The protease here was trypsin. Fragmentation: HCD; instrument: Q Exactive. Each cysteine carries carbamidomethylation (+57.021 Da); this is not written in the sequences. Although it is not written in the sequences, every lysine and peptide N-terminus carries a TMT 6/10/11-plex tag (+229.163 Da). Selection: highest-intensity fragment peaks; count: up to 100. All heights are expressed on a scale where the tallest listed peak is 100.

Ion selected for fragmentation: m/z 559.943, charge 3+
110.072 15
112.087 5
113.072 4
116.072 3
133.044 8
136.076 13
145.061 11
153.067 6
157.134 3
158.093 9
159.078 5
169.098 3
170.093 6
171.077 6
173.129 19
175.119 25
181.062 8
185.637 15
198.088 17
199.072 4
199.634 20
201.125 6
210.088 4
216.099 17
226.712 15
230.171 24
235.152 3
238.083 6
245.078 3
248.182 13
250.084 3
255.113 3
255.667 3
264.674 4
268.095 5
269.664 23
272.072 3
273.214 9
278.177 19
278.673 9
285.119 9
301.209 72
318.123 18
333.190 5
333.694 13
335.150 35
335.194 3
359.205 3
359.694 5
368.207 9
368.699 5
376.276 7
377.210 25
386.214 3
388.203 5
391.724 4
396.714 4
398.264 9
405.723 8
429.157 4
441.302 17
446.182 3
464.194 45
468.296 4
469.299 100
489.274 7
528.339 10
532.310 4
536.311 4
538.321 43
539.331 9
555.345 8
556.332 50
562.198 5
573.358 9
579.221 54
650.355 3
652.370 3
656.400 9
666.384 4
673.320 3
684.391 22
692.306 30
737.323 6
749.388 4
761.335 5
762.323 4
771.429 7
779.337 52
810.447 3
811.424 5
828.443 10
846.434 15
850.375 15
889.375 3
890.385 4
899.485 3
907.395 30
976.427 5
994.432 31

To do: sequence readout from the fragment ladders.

For precursor m/z 559.943 and charge 3+: neutral mass 1676.807 Da.

The y ions, taken from the C-terminus, build up from water plus a proton (19.018):
y1 175.119: +156.101 = R
y2 335.150: +160.031 = C(+57.02)
y3 464.194: +129.044 = E
y4 579.221: +115.027 = D
y5 692.306: +113.085 = L/I
y6 779.337: +87.031 = S
y7 850.375: +71.038 = A
y8 907.395: +57.020 = G
y9 994.432: +87.037 = S
From the end of the y ladder to the whole peptide (MH+): 683.38 = an unassigned stretch

b series (read from the N-terminus; start 1.007, a proton):
b1 301.209: +300.202 = A with the terminal +229.16
b2 398.264: +97.055 = P
b3 469.299: +71.035 = A
b4 556.332: +87.033 = S
b5 684.391: +128.059 = Q
b6 771.429: +87.038 = S
b7 828.443: +57.014 = G
b8 899.485: +71.042 = A

Matched to APASQSGASLDECR, 1676.799 Da calc. These steps cannot tell L from I.

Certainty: 90%
Labelled peaks: 175.119 y1 | 335.150 y2 | 464.194 y3 | 579.221 y4 | 692.306 y5 | 779.337 y6 | 850.375 y7 | 907.395 y8 | 994.432 y9 | 301.209 b1 | 398.264 b2 | 469.299 b3 | 556.332 b4 | 684.391 b5 | 771.429 b6 | 828.443 b7 | 899.485 b8 | 158.093 y1-NH3 | 318.123 y2-NH3 | 446.182 y3-H2O | 562.198 y4-NH3 | 761.335 y6-H2O | 976.427 y9-H2O | 538.321 b4-H2O | 666.384 b5-H2O | 811.424 b7-NH3 | 273.214 a1 | 441.302 a3 | 528.339 a4 | 656.400 a5 | 145.061 int SG | 159.078 int AS | 169.098 int PA | 173.129 int SL-CO | 198.088 int SQ-H2O | 201.125 int SL | 216.099 int SQ | 245.078 int DE | 112.087 immonium R-NH3 | 133.044 immonium C(cam) | 230.171 whole tag | 539.331 b4-H2O 13C